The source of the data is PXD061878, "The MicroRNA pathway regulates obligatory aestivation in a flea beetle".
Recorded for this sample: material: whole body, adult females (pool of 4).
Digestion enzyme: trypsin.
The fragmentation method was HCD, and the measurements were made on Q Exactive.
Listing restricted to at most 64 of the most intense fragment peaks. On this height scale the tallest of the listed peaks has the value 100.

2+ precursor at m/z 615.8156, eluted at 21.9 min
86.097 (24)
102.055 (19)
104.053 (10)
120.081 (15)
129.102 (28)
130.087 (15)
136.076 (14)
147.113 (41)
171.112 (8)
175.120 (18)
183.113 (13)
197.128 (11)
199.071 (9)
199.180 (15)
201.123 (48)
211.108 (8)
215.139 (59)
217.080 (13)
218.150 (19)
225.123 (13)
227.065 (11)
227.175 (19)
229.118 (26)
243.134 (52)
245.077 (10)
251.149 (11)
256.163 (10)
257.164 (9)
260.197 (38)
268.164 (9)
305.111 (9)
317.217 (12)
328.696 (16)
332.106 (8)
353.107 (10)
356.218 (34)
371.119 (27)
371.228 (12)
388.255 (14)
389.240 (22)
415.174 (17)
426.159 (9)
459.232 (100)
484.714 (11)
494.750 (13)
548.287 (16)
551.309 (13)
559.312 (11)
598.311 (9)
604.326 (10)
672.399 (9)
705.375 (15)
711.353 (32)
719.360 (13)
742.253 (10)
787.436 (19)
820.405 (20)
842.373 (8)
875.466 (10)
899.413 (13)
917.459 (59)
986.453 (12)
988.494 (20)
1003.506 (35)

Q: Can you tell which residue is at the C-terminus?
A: K (lysine).

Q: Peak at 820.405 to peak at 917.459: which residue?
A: Measured gap 97.054 versus residue mass 97.053: a match to proline (P).

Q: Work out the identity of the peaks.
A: 86.097 is L/I immonium | 102.055 is a1 | 129.102 is y1-H2O | 130.087 is y1-NH3 | 147.113 is y1 | 215.139 is a2 | 225.123 is b2-H2O | 243.134 is b2 | 332.106 is DSE internal | 371.228 is y3-NH3 | 388.255 is y3 | 459.232 is y8²⁺ | 494.750 is y9²⁺ | 604.326 is y5 | 719.360 is y6 | 820.405 is y7 | 917.459 is y8 | 988.494 is y9

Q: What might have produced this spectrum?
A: ELAPTDSEIQK (prob. 0.98)

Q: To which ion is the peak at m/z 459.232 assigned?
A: m/z 459.232 = y8²⁺; the last 8 residues (PTDSEIQK), charge 2+.